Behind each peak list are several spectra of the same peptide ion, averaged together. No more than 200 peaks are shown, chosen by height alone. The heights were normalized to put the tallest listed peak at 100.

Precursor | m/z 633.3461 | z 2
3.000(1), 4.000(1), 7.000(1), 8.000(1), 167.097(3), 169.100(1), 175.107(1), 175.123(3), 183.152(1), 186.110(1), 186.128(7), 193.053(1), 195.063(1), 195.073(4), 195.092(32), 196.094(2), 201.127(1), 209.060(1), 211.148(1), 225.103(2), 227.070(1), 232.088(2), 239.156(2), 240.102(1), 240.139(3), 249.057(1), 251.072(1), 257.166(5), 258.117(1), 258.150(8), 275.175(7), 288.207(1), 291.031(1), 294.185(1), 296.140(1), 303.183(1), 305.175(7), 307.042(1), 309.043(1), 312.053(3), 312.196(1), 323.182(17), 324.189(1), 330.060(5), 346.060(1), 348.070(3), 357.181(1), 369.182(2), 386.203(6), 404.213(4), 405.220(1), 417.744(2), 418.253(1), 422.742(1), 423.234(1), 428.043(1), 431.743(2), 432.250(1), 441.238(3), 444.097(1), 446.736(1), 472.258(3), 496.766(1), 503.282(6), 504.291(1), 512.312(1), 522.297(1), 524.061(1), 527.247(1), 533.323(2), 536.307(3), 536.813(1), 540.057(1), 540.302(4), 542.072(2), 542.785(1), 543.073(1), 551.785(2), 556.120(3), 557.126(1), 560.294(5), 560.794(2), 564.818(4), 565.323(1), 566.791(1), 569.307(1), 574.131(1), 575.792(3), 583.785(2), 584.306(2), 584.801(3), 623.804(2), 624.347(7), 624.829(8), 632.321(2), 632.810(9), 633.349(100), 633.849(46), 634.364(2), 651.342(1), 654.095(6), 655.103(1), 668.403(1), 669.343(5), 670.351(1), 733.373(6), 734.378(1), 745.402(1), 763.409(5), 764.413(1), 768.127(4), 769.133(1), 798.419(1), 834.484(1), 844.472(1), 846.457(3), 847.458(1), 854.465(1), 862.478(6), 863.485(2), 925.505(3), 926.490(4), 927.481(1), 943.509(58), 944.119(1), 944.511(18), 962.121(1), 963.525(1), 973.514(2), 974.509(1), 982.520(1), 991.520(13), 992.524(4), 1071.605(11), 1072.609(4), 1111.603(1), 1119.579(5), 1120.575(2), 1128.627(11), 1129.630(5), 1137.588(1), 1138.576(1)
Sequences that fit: {"HGKPLTEVEQK": "near certain, 99%"}
Mods: none; Calculated monoisotopic mass: 1264.6776 Da; Explained intensity: 71%; Protein: Metal-binding protein ZinT (zinT, P76344); Protein positions: 29-39
Fragment annotation: 275.175: y2 +QK, 404.213: y3 +E, 503.282: y4 +V, 733.373: y6 +TE, 846.457: y7 +L, 943.509: y8 +P, 472.258: y8^2, 1071.605: y9 +K, 536.307: y9^2, 1128.627: y10 +G, 564.818: y10^2, 323.182: b3 +HGK, 533.323: b5 +PL, 763.409: b7 +TE, 862.478: b8 +V, 431.743: b8^2, 991.520: b9 +E, 1119.579: b10 +Q, 560.294: b10^2, 386.203: y3-H2O, 925.505: y8-H2O, 926.490: y8-NH3, 1111.603: y10-NH3, 305.175: b3-H2O, 745.402: b7-H2O, 844.472: b8-H2O, 422.742: b8-H2O^2, 973.514: b9-H2O, 551.785: b10-NH3^2, 834.484: a8, 963.525: a9, 624.347: precursor-H2O^2, 624.829: precursor-NH3^2, 633.349: precursor^2, 183.152: internal PL-CO, 211.148: internal PL, 294.185: internal PLT-H2O, 312.196: internal PLT, 357.181: internal VEQ, 441.238: internal PLTE, 540.302: internal PLTEV, 669.343: internal PLTEVE, 324.189: b3+i, 405.220: y3+i, 432.250: b8^2+i, 504.291: y4+i, 536.813: y9^2+i, 560.794: b10^2+i, 565.323: y10^2+i, 633.849: precursor^2+i, 670.351: internal PLTEVE+i, 734.378: y6+i, 764.413: b7+i, 847.458: y7+i, 863.485: b8+i, 927.481: y8-NH3+i, 944.511: y8+i, 974.509: b9-H2O+i, 992.524: b9+i, 1072.609: y9+i, 1120.575: b10+i, 1129.630: y10+i

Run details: The biological source of the sample is Escherichia coli. Fragmented by HCD.